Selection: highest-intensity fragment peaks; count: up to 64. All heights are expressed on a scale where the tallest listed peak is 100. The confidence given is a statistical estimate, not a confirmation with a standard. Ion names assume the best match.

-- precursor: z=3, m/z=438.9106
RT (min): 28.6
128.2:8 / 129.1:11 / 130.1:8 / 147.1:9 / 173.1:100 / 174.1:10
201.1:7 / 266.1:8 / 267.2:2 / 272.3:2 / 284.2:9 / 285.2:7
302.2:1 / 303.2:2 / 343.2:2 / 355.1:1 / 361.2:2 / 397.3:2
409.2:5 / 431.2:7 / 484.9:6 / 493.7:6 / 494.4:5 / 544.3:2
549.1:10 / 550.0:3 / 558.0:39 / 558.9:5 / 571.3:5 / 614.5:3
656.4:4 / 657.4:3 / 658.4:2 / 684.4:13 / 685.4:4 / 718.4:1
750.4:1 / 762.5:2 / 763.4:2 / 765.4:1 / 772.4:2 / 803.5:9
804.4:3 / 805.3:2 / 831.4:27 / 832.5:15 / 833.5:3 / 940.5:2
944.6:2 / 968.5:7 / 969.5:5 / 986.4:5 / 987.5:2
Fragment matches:
147.1,y(1) +K
284.2,y(2) +H
431.2,y(3) +F
544.3,y(4) +I
772.4,y(6) +DL
558.0,y(9)^2+ +GER
614.5,y(10)^2+ +I
201.1,b(2) +SI
272.3,b(5)^2+ +GER
129.1,y(1)-H2O
266.1,y(2)-H2O
549.1,y(9)-H2O^2+
173.1,a(2)
Rank 1: SIGERDLIFHK
Chance of being right: 99%
Other possibilities: -
Mods: none
Calculated monoisotopic mass: 1313.7092 Da
Precursor error: +0.6 ppm
Share of listed intensity explained: 52%
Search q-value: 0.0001
Observed mass: 1313.710 Da
Residues the ladder does not order: G3-R5, D6-L7

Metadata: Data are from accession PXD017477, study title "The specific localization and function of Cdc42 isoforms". The sample was prepared from Homo sapiens. Conditions of this sample: strain: HEK; material: cell lysate; extract: GFP-Trap immunoprecipitation, on-bead trypsin/LysC digest; time: 2 days after transfection. Digestion: trypsin. Instrument: Orbitrap Fusion; fragmentation: HCD. Fragment m/z values are accurate only to about 0.5.